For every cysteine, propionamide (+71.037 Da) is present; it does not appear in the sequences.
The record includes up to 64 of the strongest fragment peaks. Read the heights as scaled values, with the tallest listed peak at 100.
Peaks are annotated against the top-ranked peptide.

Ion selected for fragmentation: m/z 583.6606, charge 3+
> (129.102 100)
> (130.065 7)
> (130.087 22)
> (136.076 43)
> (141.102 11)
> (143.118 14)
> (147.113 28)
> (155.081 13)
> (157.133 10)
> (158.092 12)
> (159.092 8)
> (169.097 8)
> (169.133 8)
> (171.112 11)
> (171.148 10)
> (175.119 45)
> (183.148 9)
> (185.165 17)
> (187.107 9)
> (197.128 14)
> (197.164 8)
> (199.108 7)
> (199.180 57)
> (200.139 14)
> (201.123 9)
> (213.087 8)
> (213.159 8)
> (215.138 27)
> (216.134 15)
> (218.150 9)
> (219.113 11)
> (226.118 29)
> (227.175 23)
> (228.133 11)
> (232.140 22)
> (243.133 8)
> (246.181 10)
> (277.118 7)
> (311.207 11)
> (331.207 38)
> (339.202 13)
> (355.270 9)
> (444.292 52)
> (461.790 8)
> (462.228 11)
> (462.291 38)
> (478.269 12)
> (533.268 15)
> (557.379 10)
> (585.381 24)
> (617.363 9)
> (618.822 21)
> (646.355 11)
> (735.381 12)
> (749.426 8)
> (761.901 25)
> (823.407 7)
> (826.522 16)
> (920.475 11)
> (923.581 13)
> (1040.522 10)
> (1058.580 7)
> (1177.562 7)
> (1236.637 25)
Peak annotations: 129.102 (y1-18), 130.087 (y1-17), 147.113 (y1), 199.180 (a2), 200.139 (y2-18), 201.123 (y2-17), 218.150 (y2), 227.175 (b2), 618.822 (y10^2+), 749.426 (y6), 761.901 (y13^2+), 1236.637 (y10)
Candidate peptides:
* LIASKPFQDFRDIAK, 90%
Chemical formula: C81H129N21O22 | Precursor error: -1.2 ppm | Share of listed intensity explained: 31% | Bonds covered: 5 of 14 | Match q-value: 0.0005 | Precursor neutral mass: 1747.960 Da

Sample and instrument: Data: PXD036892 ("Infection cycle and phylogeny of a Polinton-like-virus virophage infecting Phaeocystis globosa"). Conditions of this sample: method: Q Exactive HF. Cleaved with trypsin. Ion dissociation was performed by HCD.